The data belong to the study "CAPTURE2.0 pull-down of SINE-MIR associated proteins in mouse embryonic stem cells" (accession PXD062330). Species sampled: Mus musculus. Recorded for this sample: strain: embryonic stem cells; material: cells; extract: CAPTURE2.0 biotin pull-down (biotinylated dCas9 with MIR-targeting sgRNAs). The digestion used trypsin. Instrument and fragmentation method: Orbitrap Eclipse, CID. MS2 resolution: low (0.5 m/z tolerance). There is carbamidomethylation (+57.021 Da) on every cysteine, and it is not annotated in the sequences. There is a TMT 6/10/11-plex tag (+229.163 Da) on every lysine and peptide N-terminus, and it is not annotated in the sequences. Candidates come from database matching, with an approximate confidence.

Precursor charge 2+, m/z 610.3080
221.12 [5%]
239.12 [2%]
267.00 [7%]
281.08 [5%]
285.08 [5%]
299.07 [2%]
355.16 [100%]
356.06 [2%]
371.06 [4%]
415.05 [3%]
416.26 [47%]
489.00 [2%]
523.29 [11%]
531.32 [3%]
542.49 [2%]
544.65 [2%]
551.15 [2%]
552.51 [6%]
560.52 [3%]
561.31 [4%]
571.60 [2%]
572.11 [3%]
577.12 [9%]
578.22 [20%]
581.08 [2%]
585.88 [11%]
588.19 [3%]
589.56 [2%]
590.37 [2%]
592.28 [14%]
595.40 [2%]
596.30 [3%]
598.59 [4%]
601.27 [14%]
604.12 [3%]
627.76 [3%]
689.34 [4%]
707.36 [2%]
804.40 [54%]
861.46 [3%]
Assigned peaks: y4 = 416.26; y5 = 531.32; b4 = 590.37; precursor-H2O++ = 601.27; b5 = 689.34; b6 = 804.40
Suggested sequence: ESGSVN(deam)GPSR (prob. 30%) or other (prob. 70%)
Precursor neutral mass: 1218.601 Da